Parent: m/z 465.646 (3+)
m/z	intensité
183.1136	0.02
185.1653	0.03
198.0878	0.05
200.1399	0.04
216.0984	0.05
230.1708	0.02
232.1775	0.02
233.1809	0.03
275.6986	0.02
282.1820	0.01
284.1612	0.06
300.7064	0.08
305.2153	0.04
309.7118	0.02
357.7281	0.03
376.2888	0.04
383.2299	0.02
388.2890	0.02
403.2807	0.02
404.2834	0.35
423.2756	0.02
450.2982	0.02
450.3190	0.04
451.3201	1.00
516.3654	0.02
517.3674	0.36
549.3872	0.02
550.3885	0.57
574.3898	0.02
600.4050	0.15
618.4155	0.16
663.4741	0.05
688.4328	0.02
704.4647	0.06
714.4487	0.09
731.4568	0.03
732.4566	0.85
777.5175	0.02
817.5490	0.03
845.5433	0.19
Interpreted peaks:
* 451.3201 = y1
* 732.4566 = b4
* 550.3885 = y2
* 517.3674 = b2
* 404.2834 = b1
* 845.5433 = b5
* 618.4155 = b3
* 600.4050 = b3-H2O
* 714.4487 = b4-H2O
* 704.4647 = a4
* 663.4741 = y3
* 216.0984 = TN internal
* 198.0878 = TN-H2O internal
* 305.2153 = whole tag
* 376.2888 = a1
* 817.5490 = a5
* 275.6986 = y2 2+
* 777.5175 = y4
Plausible peptides:
- (+304.21)-VITNLVK(+304.21)	0.99
Mods: a TMTpro tag on the N-terminus and a TMTpro tag on K7 | Molecular formula: C52[13C]14H117N11[15N]4O16 | Theoretical neutral mass: 1393.9154 Da | Matched intensity: 87% | Cleavages seen: 6 of 6 | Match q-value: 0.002 | Protein's organism: Mus musculus

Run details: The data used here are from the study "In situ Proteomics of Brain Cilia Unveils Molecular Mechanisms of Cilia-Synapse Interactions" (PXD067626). Taxonomy: Mus musculus. The sample: extract: streptavidin-enriched biotinylated proteins; fraction: fraction 10. The proteins were cleaved with trypsin. Fragmentation was carried out by HCD.